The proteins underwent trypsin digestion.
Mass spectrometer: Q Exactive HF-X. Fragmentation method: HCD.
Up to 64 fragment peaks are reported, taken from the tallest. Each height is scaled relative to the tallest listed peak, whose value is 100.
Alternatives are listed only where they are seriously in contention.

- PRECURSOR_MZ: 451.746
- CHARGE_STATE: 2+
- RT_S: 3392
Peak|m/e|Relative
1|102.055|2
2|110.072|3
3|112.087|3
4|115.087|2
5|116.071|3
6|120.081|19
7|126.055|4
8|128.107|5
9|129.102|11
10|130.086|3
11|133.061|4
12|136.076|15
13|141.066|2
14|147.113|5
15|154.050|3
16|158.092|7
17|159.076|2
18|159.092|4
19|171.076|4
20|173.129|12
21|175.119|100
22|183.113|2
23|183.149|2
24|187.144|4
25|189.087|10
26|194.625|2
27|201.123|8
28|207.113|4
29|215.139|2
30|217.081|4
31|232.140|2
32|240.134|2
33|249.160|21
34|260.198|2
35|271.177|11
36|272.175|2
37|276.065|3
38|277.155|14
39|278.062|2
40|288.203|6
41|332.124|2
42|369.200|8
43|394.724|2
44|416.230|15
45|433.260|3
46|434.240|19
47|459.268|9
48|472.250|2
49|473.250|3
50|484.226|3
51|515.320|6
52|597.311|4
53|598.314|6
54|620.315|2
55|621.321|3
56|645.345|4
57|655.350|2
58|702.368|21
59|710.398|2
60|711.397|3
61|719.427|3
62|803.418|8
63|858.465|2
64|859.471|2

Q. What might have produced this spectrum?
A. VTGWGNLR [very strong, 99%]

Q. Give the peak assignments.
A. y1 175.119; y2 288.203; y4 459.268; y5 645.345; y6 702.368; y7 803.418; b2 201.123; y1-NH3 158.092; y2-NH3 271.177; b2-H2O 183.113; b3-H2O 240.134; a2 173.129; internal-TG-H2O 141.066; internal-TG 159.076; imm. R-NH3 112.087; imm. W 159.092
Another precursor seems to contribute: SEDC[Carbamidomethyl]FILDHGR, 3+, precursor 450.20. Ions: b2 217.081; y2 232.140; y3 369.200; y4 484.226; y5 597.311; y6 710.398